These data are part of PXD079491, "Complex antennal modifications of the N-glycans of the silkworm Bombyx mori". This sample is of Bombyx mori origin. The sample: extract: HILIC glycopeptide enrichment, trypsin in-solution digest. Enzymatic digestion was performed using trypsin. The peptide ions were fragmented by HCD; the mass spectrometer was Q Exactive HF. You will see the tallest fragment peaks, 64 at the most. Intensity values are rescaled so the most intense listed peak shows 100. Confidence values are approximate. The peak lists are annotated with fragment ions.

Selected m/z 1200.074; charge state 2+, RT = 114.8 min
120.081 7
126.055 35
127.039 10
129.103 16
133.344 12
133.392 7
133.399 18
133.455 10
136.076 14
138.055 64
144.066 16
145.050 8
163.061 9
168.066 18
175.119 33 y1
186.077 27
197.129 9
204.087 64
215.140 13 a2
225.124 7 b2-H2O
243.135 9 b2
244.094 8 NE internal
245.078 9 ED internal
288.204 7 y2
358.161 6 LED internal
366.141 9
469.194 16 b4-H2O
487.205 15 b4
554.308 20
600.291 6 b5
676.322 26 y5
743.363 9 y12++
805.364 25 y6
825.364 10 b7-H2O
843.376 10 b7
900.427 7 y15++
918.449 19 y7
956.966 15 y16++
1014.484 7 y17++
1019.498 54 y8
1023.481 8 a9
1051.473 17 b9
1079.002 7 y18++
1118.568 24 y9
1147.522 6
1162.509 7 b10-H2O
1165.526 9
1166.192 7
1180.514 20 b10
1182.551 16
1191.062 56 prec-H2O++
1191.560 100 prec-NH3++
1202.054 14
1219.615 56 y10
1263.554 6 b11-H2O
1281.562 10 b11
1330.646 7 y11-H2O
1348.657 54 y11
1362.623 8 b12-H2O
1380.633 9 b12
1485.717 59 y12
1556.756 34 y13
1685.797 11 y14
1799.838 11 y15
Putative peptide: ELEDLNEAHETVTLEC(cam)NNLR (99%)
Molecular formula: C98H159N29O39S | Explained intensity: 66% | Cleavages seen: 16 of 19